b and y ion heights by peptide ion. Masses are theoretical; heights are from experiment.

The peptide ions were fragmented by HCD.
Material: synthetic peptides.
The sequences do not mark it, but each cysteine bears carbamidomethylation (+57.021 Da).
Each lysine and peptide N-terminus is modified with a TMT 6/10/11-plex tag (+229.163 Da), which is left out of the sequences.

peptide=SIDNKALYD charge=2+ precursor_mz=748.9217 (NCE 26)
297.108 2 y2
317.202 9 b1
430.286 9 b2
508.811 16 b5^2
544.329 40 b6^2
545.313 59 b3
600.871 91 b7^2
659.356 4 b4
682.403 100 b8^2
838.487 4 y5
952.530 48 y6
1067.557 9 y7
1180.641 7 y8
1200.735 1 b7

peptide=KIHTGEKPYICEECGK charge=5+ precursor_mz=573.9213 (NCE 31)
217.152 3 y2^2
297.168 18 y3^2
350.760 2 b2^2
361.689 1 y4^2
375.566 2 b6^3
376.276 28 y1
419.289 8 b3^2
433.297 96 y2
469.813 3 b4^2
494.652 46 b7^3
498.324 1 b5^2
506.225 1 y6^2
527.003 3 b8^3
562.845 4 b6^2
581.357 72 b9^3
593.328 84 y3
619.052 100 b10^3
672.395 41 b11^3
715.410 54 b12^3
722.370 19 y4
758.424 46 b13^3
851.413 6 y5
871.532 2 b9^2
928.074 2 b10^2
1011.444 3 y6

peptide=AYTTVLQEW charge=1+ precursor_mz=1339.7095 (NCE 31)
205.097 1 y1
301.207 16 b1
464.271 22 b2
565.318 28 b3
666.366 82 b4
765.434 100 b5
878.518 73 b6
1006.577 48 b7
1135.620 32 b8

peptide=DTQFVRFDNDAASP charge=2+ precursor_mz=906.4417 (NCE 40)
116.071 51 y1
203.103 31 y2
345.197 39 b1
446.245 12 b2
562.309 2 b7^2
574.303 36 b3
619.822 49 b8^2
676.843 9 b9^2
721.372 44 b4
734.357 100 b10^2
769.875 21 b11^2
805.394 11 b12^2
820.440 24 b5
848.910 4 b13^2
976.541 1 b6
992.443 2 y9
1091.512 1 y10
1238.580 10 y11
1467.686 12 y13
1538.744 1 b11

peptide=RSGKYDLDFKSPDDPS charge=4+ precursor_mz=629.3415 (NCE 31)
203.103 75 y2
318.130 10 y3
389.229 86 b6^3
426.924 2 b7^3
465.266 40 b8^3
514.289 3 b9^3
530.209 11 y5
583.340 18 b6^2
617.241 7 y6
633.375 40 b10^3
639.882 2 b7^2
662.386 38 b11^3
697.396 8 b8^2
733.079 26 b13^3
771.421 100 b14^3
1121.568 2 y8
1349.679 3 y10

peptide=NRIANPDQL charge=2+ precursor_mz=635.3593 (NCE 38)
132.102 2 y1
260.160 3 y2
342.721 2 b4^2
344.213 2 b1
399.743 16 b5^2
448.269 8 b6^2
472.240 6 y4
500.314 3 b2
505.783 100 b7^2
569.812 16 b8^2
613.398 2 b3
684.435 3 b4
798.478 11 b5
1010.558 6 b7